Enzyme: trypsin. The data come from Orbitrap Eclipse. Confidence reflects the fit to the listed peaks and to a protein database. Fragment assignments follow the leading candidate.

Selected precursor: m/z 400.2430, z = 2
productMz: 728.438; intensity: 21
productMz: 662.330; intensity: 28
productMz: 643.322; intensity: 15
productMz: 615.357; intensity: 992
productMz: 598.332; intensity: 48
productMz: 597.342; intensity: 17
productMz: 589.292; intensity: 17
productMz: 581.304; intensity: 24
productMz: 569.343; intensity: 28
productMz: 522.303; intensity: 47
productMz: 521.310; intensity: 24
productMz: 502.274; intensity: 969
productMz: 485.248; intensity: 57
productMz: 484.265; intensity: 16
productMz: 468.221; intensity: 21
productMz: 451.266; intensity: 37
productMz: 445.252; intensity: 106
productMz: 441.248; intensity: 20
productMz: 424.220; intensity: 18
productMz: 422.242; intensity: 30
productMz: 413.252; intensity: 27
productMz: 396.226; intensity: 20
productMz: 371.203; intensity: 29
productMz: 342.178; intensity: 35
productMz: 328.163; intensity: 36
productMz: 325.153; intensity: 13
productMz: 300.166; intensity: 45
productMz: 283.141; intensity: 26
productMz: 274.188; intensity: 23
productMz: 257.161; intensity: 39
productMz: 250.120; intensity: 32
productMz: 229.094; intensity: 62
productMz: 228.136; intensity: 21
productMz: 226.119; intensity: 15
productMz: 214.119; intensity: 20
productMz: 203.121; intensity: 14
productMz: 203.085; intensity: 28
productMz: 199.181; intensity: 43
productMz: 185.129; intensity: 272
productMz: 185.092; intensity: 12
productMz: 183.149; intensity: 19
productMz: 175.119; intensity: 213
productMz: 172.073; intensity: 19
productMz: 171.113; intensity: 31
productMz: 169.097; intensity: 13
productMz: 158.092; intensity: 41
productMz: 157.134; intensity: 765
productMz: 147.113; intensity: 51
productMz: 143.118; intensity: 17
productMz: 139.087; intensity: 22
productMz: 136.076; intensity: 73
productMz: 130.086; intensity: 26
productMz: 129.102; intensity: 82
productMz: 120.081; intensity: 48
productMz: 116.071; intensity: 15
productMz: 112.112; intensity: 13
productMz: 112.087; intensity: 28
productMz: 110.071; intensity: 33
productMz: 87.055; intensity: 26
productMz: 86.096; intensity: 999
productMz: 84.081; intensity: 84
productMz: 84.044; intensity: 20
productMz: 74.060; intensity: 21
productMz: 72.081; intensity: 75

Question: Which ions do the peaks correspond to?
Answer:
y(1): 175.119
y(5): 502.274
y(6): 615.357
y(7): 728.438
b(2): 185.129
y(1)-NH3: 158.092
y(5)-NH3: 485.248
y(6)-NH3: 598.332
a(2): 157.134
internal-AQAG: 328.163
immonium Q-NH3: 84.044
immonium L/I: 86.096
immonium R-NH3: 112.087

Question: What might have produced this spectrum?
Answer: ALLAQAGR
Est. probability: 0.90
Alternatives: none

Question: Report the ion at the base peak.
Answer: Identity of m/z 86.096: immonium L/I - the immonium ion of leucine or isoleucine.

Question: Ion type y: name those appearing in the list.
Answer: y1, y5, y6 and y7.

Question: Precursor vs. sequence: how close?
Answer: Theory gives m/z 400.2429; the error is then +0.3 ppm.

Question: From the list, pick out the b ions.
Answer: b2.